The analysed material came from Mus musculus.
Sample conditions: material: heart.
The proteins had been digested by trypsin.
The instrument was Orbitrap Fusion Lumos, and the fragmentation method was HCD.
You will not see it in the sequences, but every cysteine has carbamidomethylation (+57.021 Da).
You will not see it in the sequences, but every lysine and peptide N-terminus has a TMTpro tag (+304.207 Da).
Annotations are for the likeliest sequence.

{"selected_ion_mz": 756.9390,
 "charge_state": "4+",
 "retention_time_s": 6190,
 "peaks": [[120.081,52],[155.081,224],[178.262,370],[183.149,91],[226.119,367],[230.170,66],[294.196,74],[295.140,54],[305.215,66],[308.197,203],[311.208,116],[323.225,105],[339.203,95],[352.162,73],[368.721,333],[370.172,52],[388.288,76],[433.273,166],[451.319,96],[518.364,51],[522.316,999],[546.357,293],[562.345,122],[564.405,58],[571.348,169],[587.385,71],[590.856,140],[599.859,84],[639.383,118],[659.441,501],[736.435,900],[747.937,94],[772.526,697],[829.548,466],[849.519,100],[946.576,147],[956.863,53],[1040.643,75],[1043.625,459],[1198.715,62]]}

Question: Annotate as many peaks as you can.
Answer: 155.081 (GP internal) | 226.119 (PGA internal) | 305.215 (intact tag) | 308.197 (LPP internal) | 339.203 (PGAL internal) | 368.721 (y4++) | 370.172 (GPNT internal) | 433.273 (b1) | 518.364 (a2) | 522.316 (y7++) | 546.357 (b2) | 587.385 (PGK internal) | 639.383 (y3) | 659.441 (b3) | 736.435 (y4) | 772.526 (b4) | 829.548 (b5) | 849.519 (y5) | 946.576 (y6) | 1040.643 (b7) | 1043.625 (y7) | 1198.715 (b9)

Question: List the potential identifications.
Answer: QILLGPNTGLSGGMPGALPPLPGKM
Conf.: high

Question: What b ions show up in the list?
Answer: b1, b2, b3, b4, b5, b7 and b9.

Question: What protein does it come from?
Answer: Mitochondrial import receptor subunit TOM22 homolog (Tomm22, Q9CPQ3), residues 118 to 142.

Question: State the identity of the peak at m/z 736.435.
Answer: It is y4 at m/z 736.435: the last 4 residues (PGKM), charge 1+.